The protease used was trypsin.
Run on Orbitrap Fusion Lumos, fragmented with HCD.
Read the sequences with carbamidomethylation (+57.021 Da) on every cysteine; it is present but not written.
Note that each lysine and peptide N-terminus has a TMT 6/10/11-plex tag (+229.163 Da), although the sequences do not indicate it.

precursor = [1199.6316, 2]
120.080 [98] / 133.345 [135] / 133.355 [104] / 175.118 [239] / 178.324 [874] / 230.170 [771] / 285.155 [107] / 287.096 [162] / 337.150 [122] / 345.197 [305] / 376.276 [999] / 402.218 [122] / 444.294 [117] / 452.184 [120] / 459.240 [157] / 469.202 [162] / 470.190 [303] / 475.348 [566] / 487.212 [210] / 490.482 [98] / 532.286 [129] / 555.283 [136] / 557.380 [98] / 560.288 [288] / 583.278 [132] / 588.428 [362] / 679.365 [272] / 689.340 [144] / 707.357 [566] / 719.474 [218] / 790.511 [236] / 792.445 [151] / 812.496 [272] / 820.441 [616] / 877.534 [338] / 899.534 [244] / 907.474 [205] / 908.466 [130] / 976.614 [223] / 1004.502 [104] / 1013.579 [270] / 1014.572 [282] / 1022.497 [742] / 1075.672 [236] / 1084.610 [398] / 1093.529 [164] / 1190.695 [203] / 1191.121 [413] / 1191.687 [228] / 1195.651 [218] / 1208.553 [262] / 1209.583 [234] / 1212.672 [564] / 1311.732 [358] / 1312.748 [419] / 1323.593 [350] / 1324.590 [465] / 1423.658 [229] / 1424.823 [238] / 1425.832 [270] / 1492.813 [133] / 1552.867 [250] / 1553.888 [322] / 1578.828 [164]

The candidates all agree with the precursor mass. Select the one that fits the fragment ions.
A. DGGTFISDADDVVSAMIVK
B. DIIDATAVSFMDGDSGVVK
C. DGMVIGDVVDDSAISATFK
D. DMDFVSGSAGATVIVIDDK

A, DGGTFISDADDVVSAMIVK.

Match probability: 0.99
Fragment matches: 376.28 [y1] | 230.17 [tag ion] | 1022.50 [b8] | 820.44 [b6] | 475.35 [y2] | 707.36 [b5] | 1324.59 [b11 isotope] | 1191.12 [parent-NH3²⁺] | 588.43 [y3] | 1323.59 [b11] | 877.53 [y6] | 345.20 [b1] | 560.29 [b4] | 679.37 [a5] | 1208.55 [b10] | 790.51 [y5] | 1075.67 [y8] | 976.61 [y7] | 719.47 [y4] | 907.47 [b7] | 1190.70 [y9] | 1093.53 [b9] | 1578.83 [y13] | 459.24 [b3] | 792.45 [a6] | 689.34 [b5-H2O] | 402.22 [b2] | 1004.50 [b8-H2O] | 120.08 [Imm-F]